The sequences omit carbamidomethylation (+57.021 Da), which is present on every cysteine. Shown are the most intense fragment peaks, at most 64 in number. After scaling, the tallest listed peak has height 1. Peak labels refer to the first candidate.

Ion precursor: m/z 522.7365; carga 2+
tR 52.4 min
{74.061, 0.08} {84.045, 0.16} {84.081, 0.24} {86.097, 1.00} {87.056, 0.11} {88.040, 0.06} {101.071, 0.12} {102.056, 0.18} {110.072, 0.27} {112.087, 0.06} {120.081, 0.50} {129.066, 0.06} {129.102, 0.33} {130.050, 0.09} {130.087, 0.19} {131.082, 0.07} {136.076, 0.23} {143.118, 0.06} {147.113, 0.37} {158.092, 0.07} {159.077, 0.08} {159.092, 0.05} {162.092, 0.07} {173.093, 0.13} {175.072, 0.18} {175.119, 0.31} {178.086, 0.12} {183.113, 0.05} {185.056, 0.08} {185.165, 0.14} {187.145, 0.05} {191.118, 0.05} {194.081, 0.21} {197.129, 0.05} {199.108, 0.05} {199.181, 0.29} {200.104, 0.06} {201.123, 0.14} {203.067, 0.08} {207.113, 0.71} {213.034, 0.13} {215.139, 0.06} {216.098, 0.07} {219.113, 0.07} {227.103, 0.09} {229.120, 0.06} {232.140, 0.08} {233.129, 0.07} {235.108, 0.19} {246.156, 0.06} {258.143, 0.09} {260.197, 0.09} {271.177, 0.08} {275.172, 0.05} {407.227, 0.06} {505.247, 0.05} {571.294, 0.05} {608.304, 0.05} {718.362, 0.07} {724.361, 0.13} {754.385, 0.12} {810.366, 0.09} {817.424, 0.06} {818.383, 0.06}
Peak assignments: 147.113 [y1+], 275.172 [y2+], 608.304 [y5+], 810.366 [y7+], 235.108 [b2+], 129.102 [y1-H2O+], 130.087 [y1-NH3+], 258.143 [y2-NH3+], 207.113 [a2+], 84.045 [immonium Q-NH3], 84.081 [immonium K-NH3], 88.040 [immonium D], 101.071 [immonium Q], 120.081 [immonium F]
Proposed sequence: SFSDADFQK
P(correct): 0.98
Theoretical neutral mass: 1043.4560 Da
Cleavages seen: 4 of 8
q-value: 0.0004
Taxon: Caenorhabditis elegans
Precursor neutral mass: 1043.458 Da

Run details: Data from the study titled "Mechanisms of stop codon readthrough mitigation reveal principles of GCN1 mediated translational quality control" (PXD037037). The study covers Caenorhabditis elegans and Homo sapiens. The protein sample was treated with trypsin for digestion. Spectra from Q Exactive HF, fragmentation method HCD.